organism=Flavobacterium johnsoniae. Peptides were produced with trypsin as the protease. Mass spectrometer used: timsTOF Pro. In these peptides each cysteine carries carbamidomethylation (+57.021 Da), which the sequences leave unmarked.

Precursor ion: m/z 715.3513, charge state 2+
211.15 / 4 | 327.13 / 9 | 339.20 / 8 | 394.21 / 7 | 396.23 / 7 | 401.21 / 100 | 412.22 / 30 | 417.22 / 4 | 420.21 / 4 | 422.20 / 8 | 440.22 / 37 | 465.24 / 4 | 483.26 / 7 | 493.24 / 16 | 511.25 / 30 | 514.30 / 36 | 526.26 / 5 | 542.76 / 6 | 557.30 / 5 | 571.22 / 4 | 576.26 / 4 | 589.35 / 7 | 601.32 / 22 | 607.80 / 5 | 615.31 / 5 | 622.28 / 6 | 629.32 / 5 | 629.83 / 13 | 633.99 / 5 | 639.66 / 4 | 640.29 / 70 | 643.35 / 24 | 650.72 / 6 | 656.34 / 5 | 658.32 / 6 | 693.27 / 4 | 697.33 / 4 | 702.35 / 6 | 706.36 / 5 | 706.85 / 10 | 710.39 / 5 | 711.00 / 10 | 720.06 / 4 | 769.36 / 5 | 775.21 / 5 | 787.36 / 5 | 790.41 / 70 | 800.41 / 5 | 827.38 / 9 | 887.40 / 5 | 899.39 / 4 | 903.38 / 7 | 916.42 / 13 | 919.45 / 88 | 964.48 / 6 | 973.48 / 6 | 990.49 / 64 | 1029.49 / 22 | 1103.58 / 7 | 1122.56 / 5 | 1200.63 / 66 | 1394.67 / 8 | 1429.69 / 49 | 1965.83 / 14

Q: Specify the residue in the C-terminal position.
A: Arginine, written R.

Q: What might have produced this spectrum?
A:
  DGGPIAEFEIPER | firm, 99%

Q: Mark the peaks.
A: int. PI 211.15, b4 327.13, int. GPIA 339.20, y3 401.21, a5 412.22, b5-H2O 422.20, b5 440.22, a6 483.26, b6-H2O 493.24, b6 511.25, y4 514.30, b7-H2O 622.28, y11²⁺ 629.32, b7 640.29, y5 643.35, precursor-H2O²⁺ 706.36, precursor-NH3²⁺ 706.85, b8-H2O 769.36, b8 787.36, y6 790.41, b9 916.42, y7 919.45, y8 990.49, b10 1029.49, y9 1103.58, y10 1200.63, precursor 1429.69

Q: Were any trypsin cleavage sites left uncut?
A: None.